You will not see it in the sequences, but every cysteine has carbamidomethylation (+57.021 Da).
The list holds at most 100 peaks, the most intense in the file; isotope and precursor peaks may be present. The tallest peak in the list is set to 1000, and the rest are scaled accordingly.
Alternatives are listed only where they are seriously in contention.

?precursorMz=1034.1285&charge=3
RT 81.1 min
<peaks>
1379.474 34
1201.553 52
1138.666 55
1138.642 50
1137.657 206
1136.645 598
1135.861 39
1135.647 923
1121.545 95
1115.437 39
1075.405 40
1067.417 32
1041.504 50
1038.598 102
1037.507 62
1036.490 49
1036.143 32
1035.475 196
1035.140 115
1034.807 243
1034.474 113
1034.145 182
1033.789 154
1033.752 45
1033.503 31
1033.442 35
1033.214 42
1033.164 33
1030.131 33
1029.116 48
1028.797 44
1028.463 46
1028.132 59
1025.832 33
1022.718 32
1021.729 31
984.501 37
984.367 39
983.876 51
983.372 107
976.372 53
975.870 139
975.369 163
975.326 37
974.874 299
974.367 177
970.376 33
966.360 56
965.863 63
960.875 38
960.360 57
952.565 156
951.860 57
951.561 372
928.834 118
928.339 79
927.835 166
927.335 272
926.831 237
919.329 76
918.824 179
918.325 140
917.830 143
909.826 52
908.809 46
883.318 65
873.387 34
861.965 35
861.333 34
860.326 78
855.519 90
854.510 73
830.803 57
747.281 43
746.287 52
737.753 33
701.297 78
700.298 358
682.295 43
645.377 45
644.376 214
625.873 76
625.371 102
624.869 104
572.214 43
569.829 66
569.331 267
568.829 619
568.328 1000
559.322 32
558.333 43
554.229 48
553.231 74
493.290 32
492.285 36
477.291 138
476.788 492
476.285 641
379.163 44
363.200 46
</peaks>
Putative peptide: SSSYQFCCN[+0.9840]ENLCNSLPSPPLPALTSR
Match confidence: 0.65
Runners-up: SSSYQFCCNEN[+0.9840]LCNSLPSPPLPALTSR (0.30)
What each peak is, taking the likeliest candidate: 363.200 = y3 | 476.285 = y4 | 644.376 = y6 | 854.510 = y8 | 951.561 = y9 | 1038.598 = y10 | 1135.647 = y11 | 568.328 = y11++ | 624.869 = y12++ | 861.965 = y16++ | 553.231 = b5 | 700.298 = b6 | 860.326 = b7 | 559.322 = y11-H2O++ | 682.295 = b6-H2O | 1028.132 = precursor-H2O+++ | 379.163 = internal SYQ | 492.285 = internal PSPPL | 477.291 = y4 isotope | 568.829 = y11++ isotope | 569.331 = y11++ 2nd isotope | 569.829 = y11++ 3rd isotope | 625.371 = y12++ isotope | 625.873 = y12++ 2nd isotope | 645.377 = y6 isotope | 701.297 = b6 isotope | 861.333 = b7 isotope | 952.565 = y9 isotope | 1028.463 = precursor-H2O+++ isotope | 1028.797 = precursor-H2O+++ 2nd isotope | 1136.645 = y11 isotope | 1137.657 = y11 2nd isotope | 1138.666 = y11 3rd isotope

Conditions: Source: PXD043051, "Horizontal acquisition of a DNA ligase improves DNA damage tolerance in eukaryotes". Sample source (organism): Adineta vaga. Recorded for this sample: material: whole animal soluble protein extract. The digesting enzyme was trypsin. The mass spectrometer used for acquisition was timsTOF Pro.